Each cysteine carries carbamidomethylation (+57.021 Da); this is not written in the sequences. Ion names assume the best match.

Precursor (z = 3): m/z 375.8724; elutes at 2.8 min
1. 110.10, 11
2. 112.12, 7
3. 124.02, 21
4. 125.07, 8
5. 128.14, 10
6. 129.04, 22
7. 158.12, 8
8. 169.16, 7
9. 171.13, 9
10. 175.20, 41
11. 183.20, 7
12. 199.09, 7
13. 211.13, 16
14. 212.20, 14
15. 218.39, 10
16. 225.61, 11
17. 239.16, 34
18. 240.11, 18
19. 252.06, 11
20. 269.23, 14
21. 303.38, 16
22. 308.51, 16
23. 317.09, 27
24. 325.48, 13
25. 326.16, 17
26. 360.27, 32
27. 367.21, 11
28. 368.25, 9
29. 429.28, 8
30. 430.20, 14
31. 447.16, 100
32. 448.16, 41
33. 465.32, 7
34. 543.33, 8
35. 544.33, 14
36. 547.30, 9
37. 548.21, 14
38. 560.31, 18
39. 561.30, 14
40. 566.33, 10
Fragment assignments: 112.12 (b1) | 158.12 (y1-NH3) | 175.20 (y1) | 360.27 (y3) | 429.28 (y4-H2O) | 430.20 (y4-NH3) | 447.16 (y4) | 448.16 (y4 13C) | 465.32 (b4) | 543.33 (y5-NH3) | 560.31 (y5) | 566.33 (b5)
Sequences that fit:
* [Gln->pyro-Glu]-QQKPTLSGQR (prob. 0.99)
PTMs: cyclisation to pyroglutamate on the N-terminus
Monoisotopic mass: 1124.5938 Da
Intensity explained: 43%
Cleavages seen: 6 of 9
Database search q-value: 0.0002
Observed mass: 1124.595 Da
Order not fixed by the main ion series: Q2-P4, G8-Q9

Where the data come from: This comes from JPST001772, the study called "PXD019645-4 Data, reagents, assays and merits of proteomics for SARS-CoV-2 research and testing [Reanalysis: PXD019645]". Proteins were proteolysed with trypsin. Mass spectrometer: Orbitrap Fusion Lumos. Expect fragment mass errors of up to 0.5 m/z.